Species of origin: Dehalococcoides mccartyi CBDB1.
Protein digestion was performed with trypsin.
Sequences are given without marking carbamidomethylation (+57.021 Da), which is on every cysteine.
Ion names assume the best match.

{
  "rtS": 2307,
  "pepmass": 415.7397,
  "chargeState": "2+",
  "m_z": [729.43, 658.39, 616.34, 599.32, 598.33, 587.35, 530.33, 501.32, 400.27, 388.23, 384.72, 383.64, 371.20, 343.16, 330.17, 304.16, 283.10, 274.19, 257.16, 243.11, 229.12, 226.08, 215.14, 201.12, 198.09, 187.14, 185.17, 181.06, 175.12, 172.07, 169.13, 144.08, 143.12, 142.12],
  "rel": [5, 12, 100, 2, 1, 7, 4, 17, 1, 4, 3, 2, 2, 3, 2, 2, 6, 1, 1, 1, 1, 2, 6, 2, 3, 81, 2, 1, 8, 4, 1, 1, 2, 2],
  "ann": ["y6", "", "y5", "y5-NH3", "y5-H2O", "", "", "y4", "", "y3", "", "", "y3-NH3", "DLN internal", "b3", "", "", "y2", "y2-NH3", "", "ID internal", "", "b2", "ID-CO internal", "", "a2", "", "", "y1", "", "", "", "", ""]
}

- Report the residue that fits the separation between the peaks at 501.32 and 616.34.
  They sit 115.02 apart, and that matches aspartate (D) (residue mass 115.03).

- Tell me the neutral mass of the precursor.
  Multiplying (m/z − 1.00728) by 2 gives a neutral mass of 829.465 Da.

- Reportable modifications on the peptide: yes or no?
  No, nothing to report.

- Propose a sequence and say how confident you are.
  TIDLNVR 0.99

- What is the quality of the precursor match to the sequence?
  The calculated m/z is 415.7402, so the error is -1.1 ppm.

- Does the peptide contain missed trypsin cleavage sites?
  No missed cleavages.

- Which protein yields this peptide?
  Conserved domain protein (cbdbA1368, A0A916NZY3), residues 336 to 342.

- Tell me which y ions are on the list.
  y1, y2, y3, y4, y5 and y6.